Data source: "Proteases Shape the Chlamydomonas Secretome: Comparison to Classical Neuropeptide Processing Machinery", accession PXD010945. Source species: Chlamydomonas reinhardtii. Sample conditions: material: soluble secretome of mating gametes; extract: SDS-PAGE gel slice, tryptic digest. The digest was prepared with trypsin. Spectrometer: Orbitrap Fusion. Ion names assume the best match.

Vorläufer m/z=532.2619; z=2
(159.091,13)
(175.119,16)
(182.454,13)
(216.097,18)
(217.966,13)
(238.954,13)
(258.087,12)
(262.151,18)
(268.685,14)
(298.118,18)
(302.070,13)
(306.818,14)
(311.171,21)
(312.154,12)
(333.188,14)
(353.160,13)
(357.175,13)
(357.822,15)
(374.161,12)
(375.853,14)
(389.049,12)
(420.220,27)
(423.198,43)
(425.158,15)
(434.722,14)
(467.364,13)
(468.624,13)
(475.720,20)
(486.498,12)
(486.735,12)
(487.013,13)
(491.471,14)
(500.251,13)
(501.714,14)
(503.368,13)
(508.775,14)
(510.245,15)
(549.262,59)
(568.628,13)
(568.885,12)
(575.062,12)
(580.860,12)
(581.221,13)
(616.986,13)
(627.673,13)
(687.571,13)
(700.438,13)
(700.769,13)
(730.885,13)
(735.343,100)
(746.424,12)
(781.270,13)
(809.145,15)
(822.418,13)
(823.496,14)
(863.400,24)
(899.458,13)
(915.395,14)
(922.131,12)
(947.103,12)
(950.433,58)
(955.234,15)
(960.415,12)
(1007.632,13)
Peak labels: {"175.119": "y1+ +R", "262.151": "y2+ +S", "333.188": "y3+ +A", "420.220": "y4+ +S", "549.262": "y5+ +E", "735.343": "y6+ +W", "863.400": "y7+ +Q", "950.433": "y8+ +S", "475.720": "y8++", "423.198": "y7-H2O++", "311.171": "b3-H2O+", "312.154": "b3-NH3+", "159.091": "immonium W"}
Peptide candidates:
* ISQWESASR (confidence 99%)
Elemental formula: C45H70N14O16; Theoretical neutral mass: 1062.5094 Da; Precursor mass error: -0.2 ppm; Backbone bonds with an ion: 8 of 8; Precursor neutral mass: 1062.509 Da; Residues the ladder does not order: none